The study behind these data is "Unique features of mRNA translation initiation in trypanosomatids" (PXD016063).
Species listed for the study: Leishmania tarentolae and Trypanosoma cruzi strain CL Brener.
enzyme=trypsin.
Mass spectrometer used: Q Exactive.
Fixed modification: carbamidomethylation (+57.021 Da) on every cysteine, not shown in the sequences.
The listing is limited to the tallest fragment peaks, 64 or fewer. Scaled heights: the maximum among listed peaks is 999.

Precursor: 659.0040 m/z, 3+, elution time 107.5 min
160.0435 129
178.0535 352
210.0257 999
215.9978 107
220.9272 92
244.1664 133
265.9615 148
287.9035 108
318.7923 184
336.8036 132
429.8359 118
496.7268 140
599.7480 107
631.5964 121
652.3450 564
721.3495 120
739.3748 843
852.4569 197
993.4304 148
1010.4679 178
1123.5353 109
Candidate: QLVHDGSSADLLSGSYAVR (confidence 0.60)
Neutral mass: 1973.990 Da
Interpreted peaks:
160.0435 129 n/a
178.0535 352 n/a
210.0257 999 n/a
215.9978 107 n/a
220.9272 92 n/a
244.1664 133 n/a
265.9615 148 n/a
287.9035 108 n/a
318.7923 184 n/a
336.8036 132 n/a
429.8359 118 n/a
496.7268 140 b10-H2O++
599.7480 107 n/a
631.5964 121 n/a
652.3450 564 y6
721.3495 120 y7-H2O
739.3748 843 y7
852.4569 197 y8
993.4304 148 b10-NH3
1010.4679 178 b10
1123.5353 109 b11